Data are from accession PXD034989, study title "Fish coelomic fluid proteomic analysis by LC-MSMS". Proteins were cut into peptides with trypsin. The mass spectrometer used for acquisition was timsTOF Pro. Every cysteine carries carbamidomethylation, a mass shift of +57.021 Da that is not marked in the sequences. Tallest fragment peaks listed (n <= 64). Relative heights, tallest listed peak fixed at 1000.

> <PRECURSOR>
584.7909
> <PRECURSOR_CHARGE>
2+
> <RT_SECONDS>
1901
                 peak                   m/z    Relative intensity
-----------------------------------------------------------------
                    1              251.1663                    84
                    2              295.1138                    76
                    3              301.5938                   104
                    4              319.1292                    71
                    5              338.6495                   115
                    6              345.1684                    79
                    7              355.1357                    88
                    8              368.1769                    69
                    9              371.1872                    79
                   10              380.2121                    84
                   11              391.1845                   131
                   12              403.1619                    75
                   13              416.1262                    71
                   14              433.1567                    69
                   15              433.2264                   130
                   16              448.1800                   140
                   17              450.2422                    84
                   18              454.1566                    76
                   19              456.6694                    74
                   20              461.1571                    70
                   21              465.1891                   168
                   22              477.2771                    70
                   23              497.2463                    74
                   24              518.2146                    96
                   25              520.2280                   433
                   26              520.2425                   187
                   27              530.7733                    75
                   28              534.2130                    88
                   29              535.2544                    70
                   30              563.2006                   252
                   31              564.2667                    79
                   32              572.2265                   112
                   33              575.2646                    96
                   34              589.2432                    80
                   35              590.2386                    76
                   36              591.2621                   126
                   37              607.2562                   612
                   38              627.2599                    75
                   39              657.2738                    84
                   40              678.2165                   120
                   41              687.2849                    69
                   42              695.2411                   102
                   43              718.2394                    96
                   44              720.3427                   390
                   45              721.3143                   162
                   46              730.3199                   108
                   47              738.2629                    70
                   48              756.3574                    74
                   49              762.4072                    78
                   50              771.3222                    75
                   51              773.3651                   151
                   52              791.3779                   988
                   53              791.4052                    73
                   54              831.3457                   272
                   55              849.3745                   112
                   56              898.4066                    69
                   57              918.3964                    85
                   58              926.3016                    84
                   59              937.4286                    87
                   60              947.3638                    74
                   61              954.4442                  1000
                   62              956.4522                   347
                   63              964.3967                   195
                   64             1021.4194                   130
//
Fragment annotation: y(3) 391.1845 | y(4) 520.2280 | y(5) 607.2562 | y(6) 720.3427 | y(7) 791.3779 | y(8) 954.4442 | y(5)-H2O 589.2432 | y(5)-NH3 590.2386 | y(7)-H2O 773.3651 | y(8)-NH3 937.4286
Likeliest peptide: TIYAISEDEK - very strong, 99%
Formula: C51H81N11O20
Calculated mass: 1167.5659 Da
Intensity explained: 41%
Protein: Vitellogenin-1-like (LOC116055247, A0A8D0DBR7)
Neutral mass: 1167.567 Da
Order taken from the database: T1-I2, D8-K10